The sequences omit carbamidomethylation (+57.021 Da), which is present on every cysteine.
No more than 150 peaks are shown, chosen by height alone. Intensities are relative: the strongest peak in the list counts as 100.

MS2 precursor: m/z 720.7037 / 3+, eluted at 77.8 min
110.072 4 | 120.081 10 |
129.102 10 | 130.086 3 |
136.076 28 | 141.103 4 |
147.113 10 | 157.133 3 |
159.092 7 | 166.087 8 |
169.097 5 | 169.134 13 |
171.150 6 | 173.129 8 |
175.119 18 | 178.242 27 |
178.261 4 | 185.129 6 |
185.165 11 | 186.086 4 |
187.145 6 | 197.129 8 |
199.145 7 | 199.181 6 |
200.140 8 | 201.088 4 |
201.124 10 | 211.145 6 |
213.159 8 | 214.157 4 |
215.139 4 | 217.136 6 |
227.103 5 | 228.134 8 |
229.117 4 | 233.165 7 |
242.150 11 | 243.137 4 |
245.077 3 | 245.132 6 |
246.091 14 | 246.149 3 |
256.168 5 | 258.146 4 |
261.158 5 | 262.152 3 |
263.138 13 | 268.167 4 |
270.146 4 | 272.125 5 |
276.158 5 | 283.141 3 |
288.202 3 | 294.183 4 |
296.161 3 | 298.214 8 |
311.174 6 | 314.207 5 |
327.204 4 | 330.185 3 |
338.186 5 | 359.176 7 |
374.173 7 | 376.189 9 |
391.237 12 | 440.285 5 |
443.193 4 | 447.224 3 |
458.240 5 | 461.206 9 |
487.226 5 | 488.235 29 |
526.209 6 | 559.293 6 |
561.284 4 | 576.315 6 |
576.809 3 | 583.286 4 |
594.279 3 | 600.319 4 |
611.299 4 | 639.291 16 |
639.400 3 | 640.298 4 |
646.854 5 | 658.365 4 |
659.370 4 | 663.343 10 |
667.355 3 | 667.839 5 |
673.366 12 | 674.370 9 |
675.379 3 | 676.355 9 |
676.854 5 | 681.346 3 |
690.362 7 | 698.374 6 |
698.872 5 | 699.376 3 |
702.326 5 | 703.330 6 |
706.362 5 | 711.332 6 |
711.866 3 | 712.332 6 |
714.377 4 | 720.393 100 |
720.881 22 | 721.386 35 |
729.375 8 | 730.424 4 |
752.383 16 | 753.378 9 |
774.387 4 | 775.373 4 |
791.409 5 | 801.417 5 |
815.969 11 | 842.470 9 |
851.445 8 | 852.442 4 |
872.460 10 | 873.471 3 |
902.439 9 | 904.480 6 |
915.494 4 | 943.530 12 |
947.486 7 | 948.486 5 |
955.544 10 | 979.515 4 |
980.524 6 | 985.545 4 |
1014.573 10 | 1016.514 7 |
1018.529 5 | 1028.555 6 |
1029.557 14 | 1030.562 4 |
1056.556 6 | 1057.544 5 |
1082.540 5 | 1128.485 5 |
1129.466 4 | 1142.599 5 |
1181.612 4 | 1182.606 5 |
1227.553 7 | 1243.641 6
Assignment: AHEMGLIVQYNLQSGQPFK (prob. 0.99)
Modified residues: none | Elemental formula: C97H150N26O28S | Mass error: +2.7 ppm | Share of listed intensity explained: 18% | Bond coverage: 13 of 18 | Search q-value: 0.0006 | Neutral mass: 2159.089 Da | Stretches of unproven order: A1-G5, G15-Q16
Peaks accounted for:
147.11  y1
294.18  y2
391.24  y3
576.32  y5
663.34  y6
791.41  y7
904.48  y8
1018.53  y9
1181.61  y10
526.21  b5
639.29  b6
752.38  b7
851.45  b8
979.52  b9
129.10  y1-H2O
130.09  y1-NH3
559.29  y5-NH3
774.39  y7-NH3
676.36  b12-H2O++
611.30  a6
110.07  imm. H
120.08  imm. F
136.08  imm. Y
640.30  b6 isotope
676.85  b12-H2O++ isotope
852.44  b8 isotope
1182.61  y10 isotope
Probably mixed in: MNLQLIAAVPDEK (2+, m/z 721.39): b2 246.09, y2 276.16, b3 359.18, y4 488.24, b5 600.32, y7 729.38, y9 955.54

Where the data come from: The material is from Moorella thermoacetica ATCC 39073. Experimental condition: strain: ATCC 39073. Peptides were produced with trypsin as the protease. Precursors were fragmented using HCD; instrument: Orbitrap Fusion Lumos.